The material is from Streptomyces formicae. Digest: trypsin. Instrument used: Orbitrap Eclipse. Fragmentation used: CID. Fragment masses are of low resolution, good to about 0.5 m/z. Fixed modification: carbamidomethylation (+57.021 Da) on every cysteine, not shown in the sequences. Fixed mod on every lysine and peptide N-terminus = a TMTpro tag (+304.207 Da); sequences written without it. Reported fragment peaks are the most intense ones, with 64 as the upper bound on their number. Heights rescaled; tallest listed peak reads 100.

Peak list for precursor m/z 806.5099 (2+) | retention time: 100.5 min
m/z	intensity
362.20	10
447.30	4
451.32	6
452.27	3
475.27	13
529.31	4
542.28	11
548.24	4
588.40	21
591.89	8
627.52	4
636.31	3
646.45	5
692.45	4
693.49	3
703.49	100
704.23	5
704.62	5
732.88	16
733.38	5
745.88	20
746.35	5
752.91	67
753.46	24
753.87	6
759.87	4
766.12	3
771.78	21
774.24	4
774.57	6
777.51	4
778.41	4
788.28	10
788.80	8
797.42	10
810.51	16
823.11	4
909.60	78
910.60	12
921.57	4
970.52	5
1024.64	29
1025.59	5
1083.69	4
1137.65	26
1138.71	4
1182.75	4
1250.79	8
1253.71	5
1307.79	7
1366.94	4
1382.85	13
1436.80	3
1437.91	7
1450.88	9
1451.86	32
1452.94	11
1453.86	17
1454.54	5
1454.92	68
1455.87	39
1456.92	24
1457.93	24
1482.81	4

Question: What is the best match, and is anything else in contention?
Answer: GLLDVPAIVAIAR 99%

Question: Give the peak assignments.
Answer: b1 (362.20) | a2 (447.30) | b2 (475.27) | y5 (529.31) | b3 (588.40) | b4 (703.49) | a5 (774.57) | precursor-H2O^2 (797.42) | y8 (810.51) | y9 (909.60) | y9+i (910.60) | b7 (970.52) | y10 (1024.64) | y10+i (1025.59) | b8 (1083.69) | y11 (1137.65) | y11+i (1138.71) | b9 (1182.75) | y12 (1250.79) | b10 (1253.71) | b11 (1366.94) | b12 (1437.91)

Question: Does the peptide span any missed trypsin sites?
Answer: No site was missed.

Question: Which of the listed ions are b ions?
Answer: b1, b2, b3, b4, b7, b8, b9, b10, b11 and b12.